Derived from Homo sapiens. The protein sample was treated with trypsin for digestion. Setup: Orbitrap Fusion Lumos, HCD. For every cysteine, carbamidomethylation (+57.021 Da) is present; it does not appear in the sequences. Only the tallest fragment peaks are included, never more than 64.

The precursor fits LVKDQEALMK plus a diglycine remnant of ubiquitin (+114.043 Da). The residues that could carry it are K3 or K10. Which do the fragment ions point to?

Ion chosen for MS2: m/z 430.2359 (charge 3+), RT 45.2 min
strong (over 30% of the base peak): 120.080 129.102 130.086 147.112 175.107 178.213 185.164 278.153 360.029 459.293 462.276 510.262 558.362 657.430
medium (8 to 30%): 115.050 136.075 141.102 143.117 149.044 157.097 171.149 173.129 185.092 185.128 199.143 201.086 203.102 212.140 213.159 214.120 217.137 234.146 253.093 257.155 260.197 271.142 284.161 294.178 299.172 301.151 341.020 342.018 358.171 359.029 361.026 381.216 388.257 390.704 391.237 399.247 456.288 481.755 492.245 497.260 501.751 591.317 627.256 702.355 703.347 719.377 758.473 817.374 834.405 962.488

The fragment evidence, y1 at 147.112, y2 at 278.153 and y4 at 462.276, agrees with K3 but not with K10. K3 carries the modification: LVK(gg)DQEALMK.

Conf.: 99%
Fragment ions:
185.16 → a2
130.09 → y1-NH3
147.11 → y1
129.10 → y1-H2O
278.15 → y2
462.28 → y4
391.24 → y3
213.16 → b2
834.41 → y7
591.32 → y5
702.36 → y6-NH3
817.37 → y7-NH3
719.38 → y6